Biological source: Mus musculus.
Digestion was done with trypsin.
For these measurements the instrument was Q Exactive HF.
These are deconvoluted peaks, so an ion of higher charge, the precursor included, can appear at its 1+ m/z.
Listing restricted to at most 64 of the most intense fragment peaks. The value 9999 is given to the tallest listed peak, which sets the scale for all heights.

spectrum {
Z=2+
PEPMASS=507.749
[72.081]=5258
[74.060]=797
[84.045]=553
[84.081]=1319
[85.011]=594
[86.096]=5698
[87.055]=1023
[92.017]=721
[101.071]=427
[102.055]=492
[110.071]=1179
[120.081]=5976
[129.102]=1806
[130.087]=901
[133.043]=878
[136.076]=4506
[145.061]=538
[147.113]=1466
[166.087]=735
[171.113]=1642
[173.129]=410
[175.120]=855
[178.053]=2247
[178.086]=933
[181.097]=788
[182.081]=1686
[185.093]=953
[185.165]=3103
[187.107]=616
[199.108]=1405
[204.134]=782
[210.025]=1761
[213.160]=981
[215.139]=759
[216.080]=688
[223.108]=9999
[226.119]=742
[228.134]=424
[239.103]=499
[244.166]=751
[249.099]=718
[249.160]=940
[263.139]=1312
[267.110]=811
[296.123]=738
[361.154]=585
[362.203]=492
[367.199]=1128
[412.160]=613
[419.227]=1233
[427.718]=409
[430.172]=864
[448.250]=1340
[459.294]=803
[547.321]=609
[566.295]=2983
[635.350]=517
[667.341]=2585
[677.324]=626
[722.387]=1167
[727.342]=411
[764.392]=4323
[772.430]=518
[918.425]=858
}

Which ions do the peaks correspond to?
m/z 223.108: a2
m/z 120.081: immonium F
m/z 136.076: immonium Y
m/z 764.392: y8
m/z 566.295: y6
m/z 667.341: y7
m/z 129.102: y1-18
m/z 147.113: y1
m/z 84.081: immonium K-17
m/z 419.227: y5
m/z 130.087: y1-17
m/z 74.060: immonium T
m/z 362.203: y4

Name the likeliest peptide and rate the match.
SYPTFGGGTK
Probability: 99%

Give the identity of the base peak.
The ion a2 accounts for m/z 223.108: the first 2 residues (SY), charge 1+, minus CO.

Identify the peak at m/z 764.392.
m/z 764.392, ion y8, the last 8 residues (PTFGGGTK), charge 1+.

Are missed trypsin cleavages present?
No missed sites.